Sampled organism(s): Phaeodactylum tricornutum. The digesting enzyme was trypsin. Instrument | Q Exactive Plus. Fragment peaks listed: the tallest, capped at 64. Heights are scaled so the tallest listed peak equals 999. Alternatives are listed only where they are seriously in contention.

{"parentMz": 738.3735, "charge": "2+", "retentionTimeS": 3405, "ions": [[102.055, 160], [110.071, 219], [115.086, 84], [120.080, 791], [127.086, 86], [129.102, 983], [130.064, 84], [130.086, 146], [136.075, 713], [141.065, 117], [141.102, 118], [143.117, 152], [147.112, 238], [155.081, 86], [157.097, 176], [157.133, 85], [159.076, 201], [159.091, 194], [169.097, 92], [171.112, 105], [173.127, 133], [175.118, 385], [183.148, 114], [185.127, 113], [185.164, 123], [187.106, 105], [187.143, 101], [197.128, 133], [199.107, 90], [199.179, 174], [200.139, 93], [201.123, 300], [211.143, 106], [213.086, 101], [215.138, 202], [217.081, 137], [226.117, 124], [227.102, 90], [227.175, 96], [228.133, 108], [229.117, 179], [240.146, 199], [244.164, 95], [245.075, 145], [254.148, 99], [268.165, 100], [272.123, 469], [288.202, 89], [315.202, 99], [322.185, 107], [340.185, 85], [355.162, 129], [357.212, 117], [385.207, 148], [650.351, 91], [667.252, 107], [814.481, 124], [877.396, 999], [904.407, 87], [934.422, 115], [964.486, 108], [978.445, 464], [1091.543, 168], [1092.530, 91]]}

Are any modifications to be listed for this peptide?
Yes, carbamidomethylation on C11 and carbamidomethylation on C12.

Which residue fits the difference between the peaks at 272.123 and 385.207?
A gap of 113.084 fits leucine or isoleucine (L/I), residue mass 113.084.

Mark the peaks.
175.118 is y1, 877.396 is y7, 978.445 is y8, 157.097 is b2, 272.123 is b3, 385.207 is b4, 129.102 is a2, 357.212 is a4

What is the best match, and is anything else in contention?
  GVDLLTPLATC[+57.0215]C[+57.0215]R, probability 0.99

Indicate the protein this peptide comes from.
fructokinase (PTTT1_LOCUS21671, A0A8J9T2R7), residues 173 to 185.